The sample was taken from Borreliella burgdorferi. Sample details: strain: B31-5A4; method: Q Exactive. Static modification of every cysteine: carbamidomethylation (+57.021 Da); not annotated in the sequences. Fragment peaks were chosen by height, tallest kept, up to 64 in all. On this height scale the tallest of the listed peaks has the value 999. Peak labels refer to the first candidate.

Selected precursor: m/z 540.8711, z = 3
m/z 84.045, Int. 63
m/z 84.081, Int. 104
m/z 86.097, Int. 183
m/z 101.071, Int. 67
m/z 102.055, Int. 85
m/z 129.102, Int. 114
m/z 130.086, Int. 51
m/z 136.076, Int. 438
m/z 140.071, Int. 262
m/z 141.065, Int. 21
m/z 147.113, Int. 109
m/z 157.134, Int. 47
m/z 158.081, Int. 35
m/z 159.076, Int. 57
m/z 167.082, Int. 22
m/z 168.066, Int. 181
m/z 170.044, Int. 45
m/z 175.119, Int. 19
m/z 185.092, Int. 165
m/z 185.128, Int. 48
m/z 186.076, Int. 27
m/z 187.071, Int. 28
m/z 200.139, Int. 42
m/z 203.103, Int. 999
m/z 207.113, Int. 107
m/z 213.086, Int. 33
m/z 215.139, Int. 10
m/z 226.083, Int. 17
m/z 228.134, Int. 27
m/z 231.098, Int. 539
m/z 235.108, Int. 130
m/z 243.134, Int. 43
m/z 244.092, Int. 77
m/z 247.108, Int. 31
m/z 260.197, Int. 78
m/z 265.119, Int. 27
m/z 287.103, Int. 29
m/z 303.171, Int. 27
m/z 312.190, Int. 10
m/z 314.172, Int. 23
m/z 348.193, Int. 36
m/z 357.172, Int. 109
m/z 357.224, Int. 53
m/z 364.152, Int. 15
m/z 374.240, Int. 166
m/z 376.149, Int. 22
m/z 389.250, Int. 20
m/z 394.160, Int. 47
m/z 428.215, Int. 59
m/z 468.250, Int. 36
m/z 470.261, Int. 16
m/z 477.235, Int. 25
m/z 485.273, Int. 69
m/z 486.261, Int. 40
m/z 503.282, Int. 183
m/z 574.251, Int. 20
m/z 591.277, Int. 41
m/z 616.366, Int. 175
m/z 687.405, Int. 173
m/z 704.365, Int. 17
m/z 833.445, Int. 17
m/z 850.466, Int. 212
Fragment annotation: {"84.045": "imm(E-H2O)", "84.081": "imm(K-NH3)", "86.097": "imm(L/I)", "101.071": "imm(Q)", "102.055": "imm(E)", "129.102": "y1-H2O", "130.086": "y1-NH3", "136.076": "imm(Y)", "147.113": "y1", "260.197": "y2", "314.172": "int(AIE)", "357.172": "int(IEN)", "374.240": "y3", "428.215": "int(AIEN)", "470.261": "int(IENL)", "485.273": "y4-H2O", "503.282": "y4", "616.366": "y5", "687.405": "y6"}
Candidate peptides:
- N(deam)Y(ph)S(ph)S(ph)QLAIENLK [moderate, 80%]
- NY(ph)S(ph)S(ph)Q(deam)LAIENLK [very weak, 15%]